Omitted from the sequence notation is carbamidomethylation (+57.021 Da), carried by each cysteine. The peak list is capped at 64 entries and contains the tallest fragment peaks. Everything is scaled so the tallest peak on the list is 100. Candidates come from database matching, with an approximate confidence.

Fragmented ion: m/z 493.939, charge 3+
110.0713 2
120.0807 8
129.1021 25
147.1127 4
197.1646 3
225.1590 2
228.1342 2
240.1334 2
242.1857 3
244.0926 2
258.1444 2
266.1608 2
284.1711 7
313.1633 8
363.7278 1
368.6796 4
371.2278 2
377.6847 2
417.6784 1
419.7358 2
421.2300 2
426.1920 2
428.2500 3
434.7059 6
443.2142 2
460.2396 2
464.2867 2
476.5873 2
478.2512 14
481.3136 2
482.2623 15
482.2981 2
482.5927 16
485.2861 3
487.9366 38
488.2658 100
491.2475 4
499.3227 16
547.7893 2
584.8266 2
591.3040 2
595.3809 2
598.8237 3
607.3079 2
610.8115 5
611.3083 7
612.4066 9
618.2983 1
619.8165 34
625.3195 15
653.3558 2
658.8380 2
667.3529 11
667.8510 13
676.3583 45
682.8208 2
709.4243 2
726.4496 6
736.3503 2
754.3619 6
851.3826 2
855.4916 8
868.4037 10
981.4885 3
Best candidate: KLGSILNEFGHHK - firm
Calculated monoisotopic mass: 1478.7994 Da; Share of listed intensity explained: 90%; Backbone bonds with an ion: 12 of 12; Precursor neutral mass: 1478.795 Da
Annotated peaks:
m/z 147.1127: y1
m/z 284.1711: y2
m/z 421.2300: y3
m/z 478.2512: y4
m/z 625.3195: y5
m/z 313.1633: y5^2
m/z 754.3619: y6
m/z 377.6847: y6^2
m/z 868.4037: y7
m/z 434.7059: y7^2
m/z 981.4885: y8
m/z 491.2475: y8^2
m/z 547.7893: y9^2
m/z 591.3040: y10^2
m/z 619.8165: y11^2
m/z 676.3583: y12^2
m/z 242.1857: b2
m/z 499.3227: b5
m/z 612.4066: b6
m/z 726.4496: b7
m/z 363.7278: b7^2
m/z 855.4916: b8
m/z 428.2500: b8^2
m/z 598.8237: b11^2
m/z 667.3529: b12^2
m/z 129.1021: y1-H2O
m/z 266.1608: y2-H2O
m/z 460.2396: y4-H2O
m/z 736.3503: y6-H2O
m/z 368.6796: y6-H2O^2
m/z 851.3826: y7-NH3
m/z 426.1920: y7-NH3^2
m/z 610.8115: y11-H2O^2
m/z 611.3083: y11-NH3^2
m/z 667.8510: y12-NH3^2
m/z 225.1590: b2-NH3
m/z 481.3136: b5-H2O
m/z 482.2981: b5-NH3
m/z 595.3809: b6-NH3
m/z 709.4243: b7-NH3
m/z 419.7358: b8-NH3^2
m/z 658.8380: b12-NH3^2
m/z 487.9366: precursor-H2O^3
m/z 488.2658: precursor-NH3^3
m/z 228.1342: internal LN
m/z 240.1334: internal LGS-H2O
m/z 244.0926: internal NE
m/z 258.1444: internal LGS
m/z 371.2278: internal LGSI
m/z 110.0713: Imm-H
m/z 120.0807: Imm-F

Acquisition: Experimental condition: run type: standard. Fragmentation was carried out by HCD. Source: synthetic peptides.